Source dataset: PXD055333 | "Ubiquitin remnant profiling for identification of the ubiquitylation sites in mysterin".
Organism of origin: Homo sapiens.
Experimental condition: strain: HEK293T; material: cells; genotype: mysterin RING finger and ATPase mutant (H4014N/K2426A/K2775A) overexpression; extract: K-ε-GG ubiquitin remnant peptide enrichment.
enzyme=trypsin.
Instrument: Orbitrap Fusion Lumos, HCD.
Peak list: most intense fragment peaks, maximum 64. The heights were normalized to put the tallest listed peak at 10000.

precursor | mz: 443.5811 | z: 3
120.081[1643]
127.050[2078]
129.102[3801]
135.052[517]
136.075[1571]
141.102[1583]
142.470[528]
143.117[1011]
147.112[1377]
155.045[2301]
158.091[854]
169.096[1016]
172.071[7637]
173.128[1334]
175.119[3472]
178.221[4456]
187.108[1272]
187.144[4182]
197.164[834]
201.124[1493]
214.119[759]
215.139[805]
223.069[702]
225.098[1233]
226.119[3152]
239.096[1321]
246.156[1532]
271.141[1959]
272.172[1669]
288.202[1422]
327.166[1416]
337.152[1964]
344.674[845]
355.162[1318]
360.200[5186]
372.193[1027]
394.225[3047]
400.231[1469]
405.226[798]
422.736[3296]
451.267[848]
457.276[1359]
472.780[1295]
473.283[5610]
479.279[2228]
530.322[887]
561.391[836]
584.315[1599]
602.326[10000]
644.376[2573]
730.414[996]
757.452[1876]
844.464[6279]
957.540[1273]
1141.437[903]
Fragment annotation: 175.12 is y_1 +R; 246.16 is y_2 +A; 360.20 is y_3 +N; 473.28 is y_4 +L; 602.33 is y_5 +E; 844.46 is y_6 +K[GG]; 422.74 is y_6²⁺; 957.54 is y_7 +L; 479.28 is y_7²⁺; 172.07 is b_2 +GN; 271.14 is b_3 +V; 372.19 is b_4 +T; 158.09 is y_1-NH3; 584.32 is y_5-H2O; 155.05 is b_2-NH3; 355.16 is b_4-NH3; 173.13 is internal VT-CO; 187.14 is internal TL-CO; 201.12 is internal VT; 214.12 is internal NV; 215.14 is internal TL; 457.28 is internal TLK[GG]
First choice: GNVTLK[GG]ELNAR
Match probability: 99%
Modifications: a diglycine remnant of ubiquitin on K6 | Monoisotopic mass: 1327.7208 Da | Bonds covered: 9 of 10 | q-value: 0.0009 | Protein: Small COPII coat GTPase SAR1A (SAR1A, Q9NR31) | Position in protein: 161-171 | Species: Homo sapiens | Neutral mass: 1327.721 Da